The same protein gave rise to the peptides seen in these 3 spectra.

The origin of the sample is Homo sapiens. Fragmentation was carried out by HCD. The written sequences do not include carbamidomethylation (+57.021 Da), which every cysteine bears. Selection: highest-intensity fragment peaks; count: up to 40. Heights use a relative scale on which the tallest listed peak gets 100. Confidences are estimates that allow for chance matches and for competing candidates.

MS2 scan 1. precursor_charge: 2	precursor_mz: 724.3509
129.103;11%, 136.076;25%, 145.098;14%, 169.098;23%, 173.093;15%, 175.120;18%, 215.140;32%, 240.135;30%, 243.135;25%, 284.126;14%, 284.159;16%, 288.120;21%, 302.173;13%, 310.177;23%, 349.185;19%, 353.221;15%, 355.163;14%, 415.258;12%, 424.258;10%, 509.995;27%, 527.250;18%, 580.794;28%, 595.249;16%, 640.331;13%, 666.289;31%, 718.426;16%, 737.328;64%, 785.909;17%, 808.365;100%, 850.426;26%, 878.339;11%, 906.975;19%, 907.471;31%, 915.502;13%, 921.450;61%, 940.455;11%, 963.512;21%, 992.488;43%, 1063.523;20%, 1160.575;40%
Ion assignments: 175.12 [y_1 +R] | 349.19 [y_3 +SS] | 595.25 [y_5 +MD] | 666.29 [y_6 +A] | 737.33 [y_7 +A] | 808.37 [y_8 +A] | 921.45 [y_9 +L] | 992.49 [y_10 +A] | 1063.52 [y_11 +A] | 1160.58 [y_12 +P] | 580.79 [y_12²⁺] | 173.09 [b_2 +TA] | 288.12 [b_3 +D] | 527.25 [b_6 +PAA] | 640.33 [b_7 +L] | 145.10 [a_2] | 169.10 [internal PA] | 240.14 [internal PAA] | 284.13 [internal ADP] | 353.22 [internal PAAL] | 355.16 [internal ADPA] | 424.26 [internal PAALA]
Candidates, best first: {"TADPAALAAAMDSSR": "99%"}

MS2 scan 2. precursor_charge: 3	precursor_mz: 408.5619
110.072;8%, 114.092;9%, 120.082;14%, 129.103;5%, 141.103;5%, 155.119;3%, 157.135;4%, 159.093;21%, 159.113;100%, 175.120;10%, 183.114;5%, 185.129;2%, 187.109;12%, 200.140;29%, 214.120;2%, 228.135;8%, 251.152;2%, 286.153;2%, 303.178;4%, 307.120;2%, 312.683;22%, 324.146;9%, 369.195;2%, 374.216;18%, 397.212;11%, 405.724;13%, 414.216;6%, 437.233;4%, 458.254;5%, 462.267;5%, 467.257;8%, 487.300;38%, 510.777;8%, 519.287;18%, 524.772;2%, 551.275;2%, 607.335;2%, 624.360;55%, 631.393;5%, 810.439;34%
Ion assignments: 175.12 [y_1 +R] | 303.18 [y_2 +Q] | 374.22 [y_3 +A] | 487.30 [y_4 +L] | 624.36 [y_5 +H] | 312.68 [y_5²⁺] | 810.44 [y_6 +W] | 405.72 [y_6²⁺] | 462.27 [y_7²⁺ +L] | 519.29 [y_8²⁺ +N] | 187.11 [b_2 +SV] | 369.20 [b_6²⁺] | 286.15 [y_2-NH3] | 607.34 [y_5-NH3] | 510.78 [y_8-NH3²⁺] | 397.21 [b_4-NH3] | 159.11 [a_2] | 157.14 [internal LA-CO] | 185.13 [internal LA] | 200.14 [internal NL-CO] | 214.12 [internal VN] | 228.14 [internal NL] | 251.15 [internal HL] | 324.15 [internal WH] | 414.22 [internal NLW] | 437.23 [internal LWH] | 551.28 [internal NLWH] | 110.07 [immonium H] | 159.09 [immonium W]
Candidates, best first: {"SVNLWHLAQR": "99%"}

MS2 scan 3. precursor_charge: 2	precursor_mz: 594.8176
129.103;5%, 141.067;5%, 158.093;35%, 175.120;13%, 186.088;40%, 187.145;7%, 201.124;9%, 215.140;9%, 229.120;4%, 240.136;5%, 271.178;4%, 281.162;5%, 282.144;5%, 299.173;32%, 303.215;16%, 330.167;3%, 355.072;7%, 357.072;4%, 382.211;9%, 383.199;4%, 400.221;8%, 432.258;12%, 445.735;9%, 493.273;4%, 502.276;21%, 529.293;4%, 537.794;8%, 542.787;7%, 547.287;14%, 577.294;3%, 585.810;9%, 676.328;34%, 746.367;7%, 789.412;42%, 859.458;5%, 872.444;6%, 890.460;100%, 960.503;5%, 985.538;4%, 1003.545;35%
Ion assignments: 175.12 [y_1 +R] | 303.22 [y_2 +K] | 432.26 [y_3 +E] | 547.29 [y_4 +D] | 676.33 [y_5 +E] | 789.41 [y_6 +L] | 890.46 [y_7 +T] | 445.74 [y_7²⁺] | 1003.55 [y_8 +L] | 502.28 [y_8²⁺] | 537.79 [y_9²⁺ +A] | 186.09 [b_2 +NA] | 299.17 [b_3 +L] | 400.22 [b_4 +T] | 872.44 [y_7-H2O] | 985.54 [y_8-H2O] | 493.27 [y_8-H2O²⁺] | 281.16 [b_3-H2O] | 282.14 [b_3-NH3] | 382.21 [b_4-H2O] | 158.09 [a_2] | 271.18 [a_3] | 585.81 [precursor-H2O²⁺] | 187.15 [internal LT-CO] | 215.14 [internal LT]
Candidates, best first: {"NALTLEDEKR": "99%"}

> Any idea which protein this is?
VPS35 endosomal protein-sorting factor-like (VPS35L, Q7Z3J2).

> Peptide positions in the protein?
TADPAALAAAMDSSR (85-99), NALTLEDEKR (622-631), SVNLWHLAQR (913-922).

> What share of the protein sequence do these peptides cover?
The coverage comes to 35 of 963 residues, or 4%.